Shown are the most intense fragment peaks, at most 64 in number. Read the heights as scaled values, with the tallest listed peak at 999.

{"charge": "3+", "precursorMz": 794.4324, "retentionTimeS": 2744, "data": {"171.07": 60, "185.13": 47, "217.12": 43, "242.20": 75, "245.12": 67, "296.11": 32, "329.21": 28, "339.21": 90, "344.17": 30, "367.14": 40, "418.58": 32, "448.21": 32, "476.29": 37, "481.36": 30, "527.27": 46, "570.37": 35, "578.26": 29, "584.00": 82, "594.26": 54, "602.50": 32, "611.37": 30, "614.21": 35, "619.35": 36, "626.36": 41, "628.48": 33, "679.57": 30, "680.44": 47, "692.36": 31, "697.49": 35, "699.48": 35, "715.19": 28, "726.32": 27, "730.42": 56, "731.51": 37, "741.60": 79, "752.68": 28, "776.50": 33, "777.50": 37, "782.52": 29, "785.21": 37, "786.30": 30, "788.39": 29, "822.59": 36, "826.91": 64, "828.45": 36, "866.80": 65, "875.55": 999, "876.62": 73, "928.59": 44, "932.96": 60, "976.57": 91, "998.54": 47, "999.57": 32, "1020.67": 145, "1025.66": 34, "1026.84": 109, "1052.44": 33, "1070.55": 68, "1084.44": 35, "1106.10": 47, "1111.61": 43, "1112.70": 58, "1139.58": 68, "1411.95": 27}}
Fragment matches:
ion	m/z
y17²⁺	875.55
y10	1020.67
y20²⁺	1026.84
y19²⁺	976.57
y3	339.21
y17³⁺	584.00
b2	171.07
b12	1112.70
y22²⁺	1106.10
b11	998.54
y5	527.27
y6	626.36
y8	822.59
b11 13C	999.57
y13²⁺	692.36
b4	329.21
Likeliest peptide: GIASTSDPPTANIK(+8.01)PTPVVSTPSK(+8.01) (firm)
Formula: C91[13C]12H173N23[15N]4O36; Monoisotopic mass: 2380.2821 Da; Share of listed intensity explained: 49%; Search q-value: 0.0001; From protein: Nucleoprotein TPR (TPR, P12270); Residues: 1657-1680; Organism: Homo sapiens; Neutral mass: 2380.275 Da; Order not shown by the fragments: G1-I2, A3-S4, S6-D7, P8-A11, I13-K14, P15-T16, P17-V18, S20-T21, P22-K24

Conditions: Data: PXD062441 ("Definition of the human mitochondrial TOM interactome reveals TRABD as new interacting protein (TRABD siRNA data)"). Organism of origin: Homo sapiens. Experimental condition: strain: HEK293 Flp-In T-REx; material: whole cell lysate; medium: SILAC DMEM high glucose with 10% dialyzed FBS; time: 72 h after siRNA transfection; silac mix: TRABD siRNA versus non-targeting siRNA. The digesting enzyme was trypsin. Acquired on Orbitrap Ascend with HCD. Fragment tolerance: 0.5 m/z.